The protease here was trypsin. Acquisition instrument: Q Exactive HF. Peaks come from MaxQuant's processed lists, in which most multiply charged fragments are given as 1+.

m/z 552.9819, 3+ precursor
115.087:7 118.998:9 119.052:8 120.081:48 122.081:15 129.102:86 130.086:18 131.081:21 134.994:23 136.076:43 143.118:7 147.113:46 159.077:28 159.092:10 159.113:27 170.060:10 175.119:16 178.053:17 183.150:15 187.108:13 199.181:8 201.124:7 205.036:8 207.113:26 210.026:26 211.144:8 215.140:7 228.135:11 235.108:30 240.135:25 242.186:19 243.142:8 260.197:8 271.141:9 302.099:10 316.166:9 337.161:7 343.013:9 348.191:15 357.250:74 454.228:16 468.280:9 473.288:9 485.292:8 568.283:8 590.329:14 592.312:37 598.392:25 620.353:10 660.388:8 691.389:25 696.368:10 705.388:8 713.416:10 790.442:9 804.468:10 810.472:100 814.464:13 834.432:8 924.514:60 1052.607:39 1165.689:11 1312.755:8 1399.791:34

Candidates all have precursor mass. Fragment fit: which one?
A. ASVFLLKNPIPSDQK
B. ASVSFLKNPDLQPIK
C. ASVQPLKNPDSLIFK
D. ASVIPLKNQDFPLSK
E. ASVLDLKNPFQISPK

B fits best.

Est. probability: 0.99
Peak labels:
y1	147.113
y2	260.197
y3	357.250
y5	598.392
y6	713.416
y7	810.472
y8	924.514
y9	1052.607
y10	1165.689
y11	1312.755
y12	1399.791
b2	159.077
y1-H2O	129.102
y1-NH3	130.086
y2-H2O	242.186
y4-NH3	468.280
y12-H2O++	691.389
b3-H2O	240.135
a2	131.081
int(SV-CO)	159.113
int(PI-CO)	183.150
int(SV)	187.108
int(SF-CO)	207.113
int(PI)	211.144
int(SF)	235.108
int(SFL)	348.191
int(PDLQ)	454.228
Imm-F	120.081